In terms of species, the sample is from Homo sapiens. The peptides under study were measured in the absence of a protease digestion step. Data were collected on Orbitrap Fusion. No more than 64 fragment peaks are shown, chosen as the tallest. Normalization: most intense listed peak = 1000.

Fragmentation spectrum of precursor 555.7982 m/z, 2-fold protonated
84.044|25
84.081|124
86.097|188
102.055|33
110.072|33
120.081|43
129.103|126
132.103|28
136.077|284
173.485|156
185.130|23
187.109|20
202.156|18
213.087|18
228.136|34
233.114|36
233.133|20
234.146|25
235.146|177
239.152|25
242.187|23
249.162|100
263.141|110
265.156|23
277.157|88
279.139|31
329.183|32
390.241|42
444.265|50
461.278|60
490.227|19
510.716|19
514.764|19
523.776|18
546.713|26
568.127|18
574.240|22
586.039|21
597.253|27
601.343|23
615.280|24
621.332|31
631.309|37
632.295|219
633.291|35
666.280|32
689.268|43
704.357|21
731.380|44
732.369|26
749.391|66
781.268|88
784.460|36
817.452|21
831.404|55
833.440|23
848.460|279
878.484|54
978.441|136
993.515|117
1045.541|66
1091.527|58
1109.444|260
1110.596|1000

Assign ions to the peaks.
233.114 (y2 +DV), 621.332 (y5 +KM[Oxidation]I), 749.391 (y6 +Q), 848.460 (y7 +V), 263.141 (b2 +YV), 878.484 (b7), 993.515 (b8 +D), 731.380 (y6-H2O), 732.369 (y6-NH3), 784.460 (y7-CH4SO), 601.343 (b5-NH3), 235.146 (a2), 1110.596 (prec), 84.044 (imm(Q-NH3)), 84.081 (imm(K-NH3)), 86.097 (imm(L/I)), 136.077 (imm(Y))

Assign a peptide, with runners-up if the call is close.
YVVQKM[Oxidation]IDV, 99%

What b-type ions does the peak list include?
b2, b7 and b8.

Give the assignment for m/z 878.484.
The ion b7 accounts for m/z 878.484: the first 7 residues (YVVQKMI), charge 1+.